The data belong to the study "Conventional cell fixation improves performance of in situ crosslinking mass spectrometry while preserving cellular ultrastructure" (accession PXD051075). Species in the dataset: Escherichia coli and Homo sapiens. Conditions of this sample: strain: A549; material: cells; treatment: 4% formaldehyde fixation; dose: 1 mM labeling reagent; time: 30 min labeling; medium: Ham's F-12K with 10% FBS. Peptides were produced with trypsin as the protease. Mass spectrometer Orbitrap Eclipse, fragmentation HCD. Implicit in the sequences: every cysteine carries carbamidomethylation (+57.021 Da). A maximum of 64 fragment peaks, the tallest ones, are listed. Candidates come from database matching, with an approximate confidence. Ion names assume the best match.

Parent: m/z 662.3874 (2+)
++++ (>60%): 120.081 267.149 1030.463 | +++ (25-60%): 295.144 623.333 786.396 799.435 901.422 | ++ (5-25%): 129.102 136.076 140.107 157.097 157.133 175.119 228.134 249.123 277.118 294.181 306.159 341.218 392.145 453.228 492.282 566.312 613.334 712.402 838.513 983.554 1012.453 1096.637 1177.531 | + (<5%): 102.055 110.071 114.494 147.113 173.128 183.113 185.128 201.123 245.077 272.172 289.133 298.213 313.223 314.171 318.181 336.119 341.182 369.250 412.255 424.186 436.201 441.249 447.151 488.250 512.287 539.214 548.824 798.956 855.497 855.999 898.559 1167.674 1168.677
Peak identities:
120.08  imm. F
799.44  y7
228.13  b3
983.55  y8
129.10  a2
157.10  b2
294.18  y2
613.33  y5
1096.64  y9
712.40  y6
492.28  y8++
341.22  b4
369.25  internal ALK[Propionyl]
441.25  y3
1168.68  y10 isotope
147.11  y1
548.82  y9++
512.29  y4
1167.67  y10
313.22  a4
Rank 1: GVALK[Propionyl]SVTAFFK
Confidence in the match: 90%
PTMs: propionylation on K5
Monoisotopic mass: 1322.7598 Da
Bond coverage: 10 of 11
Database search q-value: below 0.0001